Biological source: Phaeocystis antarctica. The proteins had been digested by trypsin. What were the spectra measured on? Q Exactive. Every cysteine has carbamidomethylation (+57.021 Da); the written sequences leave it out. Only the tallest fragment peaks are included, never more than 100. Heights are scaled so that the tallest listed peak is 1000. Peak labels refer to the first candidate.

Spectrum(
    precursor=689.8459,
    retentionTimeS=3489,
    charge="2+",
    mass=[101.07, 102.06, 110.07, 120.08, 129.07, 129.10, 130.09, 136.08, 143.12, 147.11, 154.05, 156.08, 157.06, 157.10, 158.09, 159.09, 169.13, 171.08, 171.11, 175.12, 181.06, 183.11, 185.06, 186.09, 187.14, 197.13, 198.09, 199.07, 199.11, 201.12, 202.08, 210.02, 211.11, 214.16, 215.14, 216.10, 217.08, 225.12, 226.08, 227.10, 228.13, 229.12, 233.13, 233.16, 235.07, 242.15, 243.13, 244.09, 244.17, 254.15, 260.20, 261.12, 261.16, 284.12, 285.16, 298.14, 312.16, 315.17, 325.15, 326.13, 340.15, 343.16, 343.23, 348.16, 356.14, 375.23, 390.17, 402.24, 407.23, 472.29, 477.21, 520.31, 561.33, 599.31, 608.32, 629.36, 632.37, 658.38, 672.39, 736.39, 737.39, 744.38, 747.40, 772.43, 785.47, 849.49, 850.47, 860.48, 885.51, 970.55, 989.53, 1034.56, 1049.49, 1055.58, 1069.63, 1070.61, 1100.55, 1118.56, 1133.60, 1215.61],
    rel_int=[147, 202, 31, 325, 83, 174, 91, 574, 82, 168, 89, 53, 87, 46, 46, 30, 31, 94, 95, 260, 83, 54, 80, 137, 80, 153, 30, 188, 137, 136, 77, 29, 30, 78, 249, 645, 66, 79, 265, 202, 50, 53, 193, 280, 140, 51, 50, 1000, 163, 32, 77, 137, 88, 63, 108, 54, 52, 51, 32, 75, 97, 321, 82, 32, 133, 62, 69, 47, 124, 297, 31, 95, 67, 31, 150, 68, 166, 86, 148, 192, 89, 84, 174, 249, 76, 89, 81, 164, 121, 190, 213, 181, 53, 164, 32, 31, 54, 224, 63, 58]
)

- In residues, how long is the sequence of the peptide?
  Residue count: 12.

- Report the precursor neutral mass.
  Result 1377.677 Da; calc: (m/z − 1.00728) × 2.

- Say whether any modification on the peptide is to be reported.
  No modifications to list.

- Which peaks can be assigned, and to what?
  175.12 y(1)
375.23 y(3)
561.33 y(5)
632.37 y(6)
747.40 y(7)
860.48 y(8)
989.53 y(9)
1118.56 y(10)
1215.61 y(11)
608.32 y(11)^2
261.12 b(2)
390.17 b(3)
158.09 y(1)-NH3
1100.55 y(10)-H2O
599.31 y(11)-H2O^2
233.13 a(2)
356.14 int PEE
102.06 immonium E
136.08 immonium Y

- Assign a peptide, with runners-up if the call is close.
  YPEELDASVLSR
ID confidence: 99%
Likely co-fragmented peptide: NEVGQISELM[+15.9949]LK/2 at m/z 688.86, with y(1) 147.11, b(2) 244.09, y(2) 260.20, b(3) 343.16, y(3) 407.23, y(4) 520.31, y(6) 736.39, y(9) 1034.56